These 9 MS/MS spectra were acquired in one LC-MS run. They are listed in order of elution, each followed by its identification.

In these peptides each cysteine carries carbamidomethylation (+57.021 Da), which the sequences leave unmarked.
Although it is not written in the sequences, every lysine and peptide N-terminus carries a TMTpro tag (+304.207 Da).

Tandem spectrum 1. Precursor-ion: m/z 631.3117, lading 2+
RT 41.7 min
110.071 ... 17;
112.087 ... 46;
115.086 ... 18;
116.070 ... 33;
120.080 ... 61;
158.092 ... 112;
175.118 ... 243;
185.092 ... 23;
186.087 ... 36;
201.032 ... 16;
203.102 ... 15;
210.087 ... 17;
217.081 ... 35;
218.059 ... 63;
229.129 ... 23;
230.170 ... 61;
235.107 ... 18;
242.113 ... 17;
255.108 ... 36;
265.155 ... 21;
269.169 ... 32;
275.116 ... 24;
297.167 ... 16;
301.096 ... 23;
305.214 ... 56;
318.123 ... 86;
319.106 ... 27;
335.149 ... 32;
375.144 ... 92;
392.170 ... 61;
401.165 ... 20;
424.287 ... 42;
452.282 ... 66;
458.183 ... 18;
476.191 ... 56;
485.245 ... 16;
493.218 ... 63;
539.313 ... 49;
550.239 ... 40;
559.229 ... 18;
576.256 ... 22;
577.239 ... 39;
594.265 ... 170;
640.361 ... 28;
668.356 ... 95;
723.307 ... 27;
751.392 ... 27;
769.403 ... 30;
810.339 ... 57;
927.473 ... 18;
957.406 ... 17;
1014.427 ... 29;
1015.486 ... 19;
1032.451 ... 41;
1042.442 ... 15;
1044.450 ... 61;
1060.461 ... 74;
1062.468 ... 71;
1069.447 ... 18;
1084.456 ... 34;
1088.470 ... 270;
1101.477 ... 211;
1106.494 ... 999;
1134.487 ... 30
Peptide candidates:
1) FSETTGCR (prob. 0.99)
Chemical formula: C46[13C]7H85N13[15N]2O18S
Precursor error: -0.4 ppm
Interpreted peaks: [(175.118, "y1+"), (335.149, "y2+"), (392.170, "y3+"), (493.218, "y4+"), (594.265, "y5+"), (723.307, "y6+"), (810.339, "y7+"), (452.282, "b1+"), (539.313, "b2+"), (668.356, "b3+"), (769.403, "b4+"), (927.473, "b6+"), (158.092, "y1-NH3+"), (318.123, "y2-NH3+"), (375.144, "y3-NH3+"), (476.191, "y4-NH3+"), (576.256, "y5-H2O+"), (577.239, "y5-NH3+"), (751.392, "b4-H2O+"), (424.287, "a1+"), (640.361, "a3+"), (301.096, "internal TGC-H2O"), (319.106, "internal TGC"), (112.087, "immonium R-NH3"), (120.080, "immonium F"), (305.214, "cleaved tag")]

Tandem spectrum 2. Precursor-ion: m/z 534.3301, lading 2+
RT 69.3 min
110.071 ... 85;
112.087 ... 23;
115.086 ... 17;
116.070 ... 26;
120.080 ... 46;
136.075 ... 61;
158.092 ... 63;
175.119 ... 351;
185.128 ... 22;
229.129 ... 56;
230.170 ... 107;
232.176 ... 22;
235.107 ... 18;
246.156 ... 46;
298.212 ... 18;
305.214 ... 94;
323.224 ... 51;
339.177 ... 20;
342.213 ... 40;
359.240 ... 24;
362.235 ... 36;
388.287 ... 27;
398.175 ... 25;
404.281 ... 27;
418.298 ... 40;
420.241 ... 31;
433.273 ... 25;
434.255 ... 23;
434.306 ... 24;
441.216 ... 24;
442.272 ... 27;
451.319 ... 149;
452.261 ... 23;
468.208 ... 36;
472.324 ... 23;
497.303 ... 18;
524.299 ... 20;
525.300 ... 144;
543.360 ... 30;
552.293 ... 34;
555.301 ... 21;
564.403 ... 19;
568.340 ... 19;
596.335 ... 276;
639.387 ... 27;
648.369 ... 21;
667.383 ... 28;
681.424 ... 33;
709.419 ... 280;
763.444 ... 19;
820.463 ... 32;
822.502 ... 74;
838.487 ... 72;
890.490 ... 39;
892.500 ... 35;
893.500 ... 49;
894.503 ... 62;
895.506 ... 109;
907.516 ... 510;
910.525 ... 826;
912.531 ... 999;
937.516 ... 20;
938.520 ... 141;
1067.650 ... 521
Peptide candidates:
1) GYALLAR (prob. 0.99)
Chemical formula: C43[13C]7H83N11[15N]2O12
Precursor error: -0.3 ppm
Interpreted peaks: [(175.119, "y1+"), (246.156, "y2+"), (359.240, "y3+"), (472.324, "y4+"), (543.360, "y5+"), (362.235, "b1+"), (525.300, "b2+"), (596.335, "b3+"), (709.419, "b4+"), (822.502, "b5+"), (158.092, "y1-NH3+"), (229.129, "y2-NH3+"), (342.213, "y3-NH3+"), (497.303, "a2+"), (568.340, "a3+"), (681.424, "a4+"), (1067.650, "prec+"), (298.212, "internal ALL"), (112.087, "immonium R-NH3"), (136.075, "immonium Y"), (305.214, "cleaved tag")]

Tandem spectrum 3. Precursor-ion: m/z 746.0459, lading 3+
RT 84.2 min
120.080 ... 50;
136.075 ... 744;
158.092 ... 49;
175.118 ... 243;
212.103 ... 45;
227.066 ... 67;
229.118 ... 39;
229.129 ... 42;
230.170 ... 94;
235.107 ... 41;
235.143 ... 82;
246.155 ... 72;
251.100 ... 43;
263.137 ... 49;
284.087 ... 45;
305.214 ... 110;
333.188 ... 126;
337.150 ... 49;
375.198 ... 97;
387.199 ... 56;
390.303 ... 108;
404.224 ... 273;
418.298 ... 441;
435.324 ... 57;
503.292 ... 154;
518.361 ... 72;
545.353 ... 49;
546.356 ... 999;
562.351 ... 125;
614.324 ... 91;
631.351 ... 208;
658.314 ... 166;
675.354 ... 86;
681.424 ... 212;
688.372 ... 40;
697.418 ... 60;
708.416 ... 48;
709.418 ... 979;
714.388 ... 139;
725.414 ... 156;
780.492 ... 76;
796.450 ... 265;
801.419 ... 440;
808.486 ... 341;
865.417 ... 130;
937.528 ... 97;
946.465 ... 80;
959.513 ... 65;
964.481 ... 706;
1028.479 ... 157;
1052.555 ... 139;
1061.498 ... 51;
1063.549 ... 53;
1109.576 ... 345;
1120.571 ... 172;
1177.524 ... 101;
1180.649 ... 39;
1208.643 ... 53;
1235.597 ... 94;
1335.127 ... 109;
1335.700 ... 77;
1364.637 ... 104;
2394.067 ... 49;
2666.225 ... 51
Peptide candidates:
1) LQYVEDGVYSM(ox)QVASAR (prob. 0.99)
Chemical formula: C91[13C]7H155N23[15N]2O32S
Precursor error: -0.3 ppm
Interpreted peaks: [(175.118, "y1+"), (246.155, "y2+"), (333.188, "y3+"), (404.224, "y4+"), (503.292, "y5+"), (631.351, "y6+"), (865.417, "y8+"), (1028.479, "y9+"), (418.298, "b1+"), (546.356, "b2+"), (709.418, "b3+"), (808.486, "b4+"), (937.528, "b5+"), (1052.555, "b6+"), (1109.576, "b7+"), (1208.643, "b8+"), (158.092, "y1-NH3+"), (229.129, "y2-NH3+"), (387.199, "y4-NH3+"), (614.324, "y6-NH3+"), (714.388, "y7-CH4SO+"), (801.419, "y8-CH4SO+"), (964.481, "y9-CH4SO+"), (1063.549, "y10-CH4SO+"), (1120.571, "y11-CH4SO+"), (1235.597, "y12-CH4SO+"), (1364.637, "y13-CH4SO+"), (390.303, "a1+"), (518.361, "a2+"), (681.424, "a3+"), (780.492, "a4+"), (1180.649, "a8+"), (229.118, "internal VE"), (235.143, "internal YV-CO"), (251.100, "internal YS"), (263.137, "internal YV"), (136.075, "immonium Y"), (305.214, "cleaved tag")]

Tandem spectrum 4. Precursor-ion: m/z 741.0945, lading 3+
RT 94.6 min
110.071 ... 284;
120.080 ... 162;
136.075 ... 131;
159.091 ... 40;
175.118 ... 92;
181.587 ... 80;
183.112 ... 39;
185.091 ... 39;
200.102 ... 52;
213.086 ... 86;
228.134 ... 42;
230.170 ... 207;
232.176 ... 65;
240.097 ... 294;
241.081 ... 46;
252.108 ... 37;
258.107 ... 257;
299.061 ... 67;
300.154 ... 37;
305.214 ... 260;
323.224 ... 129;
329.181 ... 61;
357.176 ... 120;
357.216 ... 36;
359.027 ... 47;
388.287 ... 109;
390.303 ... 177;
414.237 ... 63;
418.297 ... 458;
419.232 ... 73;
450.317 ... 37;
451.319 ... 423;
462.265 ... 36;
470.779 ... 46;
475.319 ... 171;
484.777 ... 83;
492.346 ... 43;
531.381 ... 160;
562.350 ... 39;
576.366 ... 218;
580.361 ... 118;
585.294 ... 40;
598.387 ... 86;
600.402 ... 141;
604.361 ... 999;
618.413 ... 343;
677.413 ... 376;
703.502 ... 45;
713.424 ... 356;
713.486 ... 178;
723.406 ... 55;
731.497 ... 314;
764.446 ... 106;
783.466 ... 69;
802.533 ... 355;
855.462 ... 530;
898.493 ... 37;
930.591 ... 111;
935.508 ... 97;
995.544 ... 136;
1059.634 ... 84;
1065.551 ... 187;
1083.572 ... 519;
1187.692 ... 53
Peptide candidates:
1) ILSLAQEQVGNSPEK (prob. 0.99)
Chemical formula: C85[13C]14H167N21[15N]4O31
Precursor error: +0.3 ppm
Interpreted peaks: [(451.319, "y1+"), (580.361, "y2+"), (677.413, "y3+"), (764.446, "y4+"), (935.508, "y6+"), (418.297, "b1+"), (531.381, "b2+"), (618.413, "b3+"), (731.497, "b4+"), (802.533, "b5+"), (930.591, "b6+"), (1059.634, "b7+"), (1187.692, "b8+"), (562.350, "y2-H2O+"), (600.402, "b3-H2O+"), (713.486, "b4-H2O+"), (390.303, "a1+"), (703.502, "a4+"), (357.176, "internal EQV"), (305.214, "cleaved tag")]

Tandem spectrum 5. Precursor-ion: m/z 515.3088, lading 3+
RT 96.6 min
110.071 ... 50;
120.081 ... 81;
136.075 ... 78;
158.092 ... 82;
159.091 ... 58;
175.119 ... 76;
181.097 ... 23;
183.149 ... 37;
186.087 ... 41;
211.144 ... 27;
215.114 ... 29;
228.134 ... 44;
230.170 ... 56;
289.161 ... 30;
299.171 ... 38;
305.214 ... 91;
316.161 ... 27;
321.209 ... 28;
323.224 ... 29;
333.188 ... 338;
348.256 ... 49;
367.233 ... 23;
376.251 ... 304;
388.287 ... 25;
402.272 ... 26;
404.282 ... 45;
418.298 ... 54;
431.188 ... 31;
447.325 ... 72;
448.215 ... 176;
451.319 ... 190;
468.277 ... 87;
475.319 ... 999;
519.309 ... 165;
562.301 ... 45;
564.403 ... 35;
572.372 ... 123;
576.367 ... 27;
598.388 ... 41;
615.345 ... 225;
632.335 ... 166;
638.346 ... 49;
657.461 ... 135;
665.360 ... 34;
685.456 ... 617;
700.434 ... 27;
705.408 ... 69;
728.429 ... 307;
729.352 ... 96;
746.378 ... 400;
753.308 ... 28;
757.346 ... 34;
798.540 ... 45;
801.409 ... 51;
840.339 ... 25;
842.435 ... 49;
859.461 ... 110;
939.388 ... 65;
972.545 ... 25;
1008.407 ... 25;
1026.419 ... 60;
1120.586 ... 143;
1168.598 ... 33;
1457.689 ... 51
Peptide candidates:
1) AVPLINAIDTGR (prob. 0.99)
Chemical formula: C62[13C]7H119N17[15N]2O20
Precursor error: -0.6 ppm
Interpreted peaks: [(175.119, "y1+"), (333.188, "y3+"), (448.215, "y4+"), (632.335, "y6+"), (746.378, "y7+"), (859.461, "y8+"), (972.545, "y9+"), (376.251, "b1+"), (475.319, "b2+"), (572.372, "b3+"), (685.456, "b4+"), (798.540, "b5+"), (158.092, "y1-NH3+"), (215.114, "y2-NH3+"), (316.161, "y3-NH3+"), (431.188, "y4-NH3+"), (729.352, "y7-NH3+"), (842.435, "y8-NH3+"), (348.256, "a1+"), (447.325, "a2+"), (657.461, "a4+"), (183.149, "internal PL-CO"), (186.087, "internal NA"), (211.144, "internal PL"), (228.134, "internal IN"), (299.171, "internal INA"), (305.214, "cleaved tag")]

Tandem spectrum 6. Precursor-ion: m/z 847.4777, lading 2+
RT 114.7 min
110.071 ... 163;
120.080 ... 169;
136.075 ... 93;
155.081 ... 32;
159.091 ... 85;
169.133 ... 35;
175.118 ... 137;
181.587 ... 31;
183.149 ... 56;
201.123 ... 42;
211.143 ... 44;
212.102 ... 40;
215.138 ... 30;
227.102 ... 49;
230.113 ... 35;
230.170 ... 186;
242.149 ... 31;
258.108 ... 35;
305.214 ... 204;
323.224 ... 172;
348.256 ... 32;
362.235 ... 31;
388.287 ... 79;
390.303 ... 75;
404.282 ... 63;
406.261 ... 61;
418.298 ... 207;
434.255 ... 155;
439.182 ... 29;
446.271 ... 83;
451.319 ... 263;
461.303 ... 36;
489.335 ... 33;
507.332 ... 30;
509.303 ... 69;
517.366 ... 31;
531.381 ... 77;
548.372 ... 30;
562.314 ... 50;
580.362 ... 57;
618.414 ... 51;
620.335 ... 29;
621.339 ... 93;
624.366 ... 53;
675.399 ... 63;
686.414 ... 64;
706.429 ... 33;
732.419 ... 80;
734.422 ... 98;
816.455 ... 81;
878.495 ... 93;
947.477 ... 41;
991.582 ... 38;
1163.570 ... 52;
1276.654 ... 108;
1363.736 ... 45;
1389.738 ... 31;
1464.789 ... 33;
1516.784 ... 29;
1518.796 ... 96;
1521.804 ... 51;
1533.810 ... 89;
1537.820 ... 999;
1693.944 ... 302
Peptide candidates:
1) LLSMELQEALSR (prob. 0.99)
Chemical formula: C67[13C]7H129N17[15N]2O23S
Precursor error: +0.2 ppm
Interpreted peaks: [(175.118, "y1+"), (446.271, "y4+"), (816.455, "y7+"), (1163.570, "y10+"), (1276.654, "y11+"), (418.298, "b1+"), (531.381, "b2+"), (618.414, "b3+"), (878.495, "b5+"), (991.582, "b6+"), (390.303, "a1+"), (1693.944, "prec+"), (305.214, "cleaved tag")]

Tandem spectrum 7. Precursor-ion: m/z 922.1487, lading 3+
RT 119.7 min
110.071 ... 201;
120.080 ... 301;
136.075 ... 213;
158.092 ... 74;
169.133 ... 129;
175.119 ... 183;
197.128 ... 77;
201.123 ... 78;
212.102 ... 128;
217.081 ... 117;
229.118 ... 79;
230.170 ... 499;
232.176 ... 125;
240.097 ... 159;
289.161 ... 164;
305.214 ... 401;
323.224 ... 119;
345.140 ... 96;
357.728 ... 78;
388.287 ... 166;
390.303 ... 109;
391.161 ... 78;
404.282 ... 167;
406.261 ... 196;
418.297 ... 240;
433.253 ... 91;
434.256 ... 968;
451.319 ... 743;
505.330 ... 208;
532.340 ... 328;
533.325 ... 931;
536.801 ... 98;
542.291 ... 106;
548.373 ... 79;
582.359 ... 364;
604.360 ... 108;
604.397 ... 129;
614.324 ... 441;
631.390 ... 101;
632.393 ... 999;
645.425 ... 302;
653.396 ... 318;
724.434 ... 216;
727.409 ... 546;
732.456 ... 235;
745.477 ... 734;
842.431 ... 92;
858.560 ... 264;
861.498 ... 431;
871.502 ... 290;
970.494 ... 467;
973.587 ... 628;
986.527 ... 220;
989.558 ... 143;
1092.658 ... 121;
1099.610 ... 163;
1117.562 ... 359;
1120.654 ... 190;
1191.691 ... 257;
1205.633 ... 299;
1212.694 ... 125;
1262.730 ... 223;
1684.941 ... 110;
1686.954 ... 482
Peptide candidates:
1) INLSEQTDITDLFGADLPVEGGR (prob. 0.99)
Chemical formula: C114[13C]7H195N29[15N]2O42
Precursor error: -0.3 ppm
Interpreted peaks: [(175.119, "y1+"), (289.161, "y3+"), (614.324, "y6+"), (727.409, "y7+"), (842.431, "y8+"), (970.494, "y10+"), (1117.562, "y11+"), (418.297, "b1+"), (532.340, "b2+"), (645.425, "b3+"), (732.456, "b4+"), (861.498, "b5+"), (989.558, "b6+"), (1205.633, "b8+"), (158.092, "y1-NH3+"), (390.303, "a1+"), (345.140, "internal SEQ"), (391.161, "internal FGAD"), (120.080, "immonium F"), (305.214, "cleaved tag")]

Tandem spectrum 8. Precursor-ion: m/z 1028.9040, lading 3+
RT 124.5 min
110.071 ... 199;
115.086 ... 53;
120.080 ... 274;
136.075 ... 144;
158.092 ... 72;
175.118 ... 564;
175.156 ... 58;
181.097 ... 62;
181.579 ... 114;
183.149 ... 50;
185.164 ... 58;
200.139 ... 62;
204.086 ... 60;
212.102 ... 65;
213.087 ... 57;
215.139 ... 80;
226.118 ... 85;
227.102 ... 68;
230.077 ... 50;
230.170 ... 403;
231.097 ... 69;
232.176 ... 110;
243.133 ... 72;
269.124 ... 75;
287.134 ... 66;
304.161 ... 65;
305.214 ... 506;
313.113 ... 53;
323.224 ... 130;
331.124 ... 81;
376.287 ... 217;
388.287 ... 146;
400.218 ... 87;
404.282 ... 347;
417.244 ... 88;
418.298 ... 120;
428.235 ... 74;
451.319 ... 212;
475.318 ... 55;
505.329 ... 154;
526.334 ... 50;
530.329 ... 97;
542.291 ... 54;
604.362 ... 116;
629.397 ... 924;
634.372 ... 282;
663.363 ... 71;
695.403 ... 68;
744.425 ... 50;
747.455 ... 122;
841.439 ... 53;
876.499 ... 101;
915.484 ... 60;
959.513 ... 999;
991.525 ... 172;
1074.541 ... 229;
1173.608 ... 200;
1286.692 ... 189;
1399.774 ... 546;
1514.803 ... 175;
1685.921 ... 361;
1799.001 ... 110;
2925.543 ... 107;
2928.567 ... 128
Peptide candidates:
1) VTELEDKFDLLVDTNDVILER (prob. 0.99)
Chemical formula: C125[13C]14H228N28[15N]4O45
Precursor error: +0.5 ppm
Interpreted peaks: [(175.118, "y1+"), (304.161, "y2+"), (417.244, "y3+"), (530.329, "y4+"), (629.397, "y5+"), (744.425, "y6+"), (959.513, "y8+"), (1074.541, "y9+"), (1173.608, "y10+"), (1286.692, "y11+"), (1399.774, "y12+"), (1514.803, "y13+"), (404.282, "b1+"), (505.329, "b2+"), (634.372, "b3+"), (747.455, "b4+"), (876.499, "b5+"), (991.525, "b6+"), (1685.921, "b9+"), (1799.001, "b10+"), (158.092, "y1-NH3+"), (287.134, "y2-NH3+"), (400.218, "y3-NH3+"), (841.439, "y7-NH3+"), (376.287, "a1+"), (213.087, "internal TE-H2O"), (215.139, "internal EL-CO"), (230.077, "internal ND"), (231.097, "internal TE"), (243.133, "internal EL"), (313.113, "internal DTN-H2O"), (331.124, "internal DTN"), (695.403, "internal DKF"), (120.080, "immonium F"), (305.214, "cleaved tag")]

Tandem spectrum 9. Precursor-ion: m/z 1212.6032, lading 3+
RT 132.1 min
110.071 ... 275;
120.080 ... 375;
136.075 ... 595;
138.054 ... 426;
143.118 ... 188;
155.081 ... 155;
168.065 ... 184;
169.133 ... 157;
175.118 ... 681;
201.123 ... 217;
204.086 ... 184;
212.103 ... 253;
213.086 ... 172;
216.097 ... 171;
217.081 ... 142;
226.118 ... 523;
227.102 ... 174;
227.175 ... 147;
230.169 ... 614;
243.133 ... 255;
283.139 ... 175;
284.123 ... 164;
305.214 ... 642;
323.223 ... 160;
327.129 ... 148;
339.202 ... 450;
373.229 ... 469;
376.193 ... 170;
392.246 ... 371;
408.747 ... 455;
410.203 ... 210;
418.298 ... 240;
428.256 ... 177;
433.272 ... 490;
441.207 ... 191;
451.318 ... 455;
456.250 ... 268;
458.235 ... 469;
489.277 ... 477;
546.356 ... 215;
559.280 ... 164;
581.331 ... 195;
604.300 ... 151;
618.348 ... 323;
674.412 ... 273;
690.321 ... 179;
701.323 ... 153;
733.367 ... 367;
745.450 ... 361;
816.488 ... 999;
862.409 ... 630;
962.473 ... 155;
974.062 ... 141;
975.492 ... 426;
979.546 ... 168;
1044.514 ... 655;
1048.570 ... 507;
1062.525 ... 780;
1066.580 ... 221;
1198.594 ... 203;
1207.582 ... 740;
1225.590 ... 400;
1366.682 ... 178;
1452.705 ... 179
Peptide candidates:
1) SPEDELSYPQLFTAGMLSGVFTTGIMTPGER (prob. 0.90)
Chemical formula: C155[13C]7H252N36[15N]2O52S2
Precursor error: +0.5 ppm
Interpreted peaks: [(175.118, "y1+"), (458.235, "y4+"), (559.280, "y5+"), (690.321, "y6+"), (1452.705, "y14+"), (392.246, "b1+"), (733.367, "b4+"), (862.409, "b5+"), (975.492, "b6+"), (1062.525, "b7+"), (1225.590, "b8+"), (441.207, "y4-NH3+"), (1044.514, "b7-H2O+"), (1207.582, "b8-H2O+"), (284.123, "internal PGE"), (339.202, "internal PQL"), (120.080, "immonium F"), (136.075, "immonium Y"), (305.214, "cleaved tag")]

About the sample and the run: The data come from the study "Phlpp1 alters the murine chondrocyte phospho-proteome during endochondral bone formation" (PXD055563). This one is from Mus musculus. Experimental condition: material: chondrocytes; extract: total protein (unenriched); fraction: 12. Protein cleavage by trypsin. The experiment used Orbitrap Fusion Lumos as its mass spectrometer.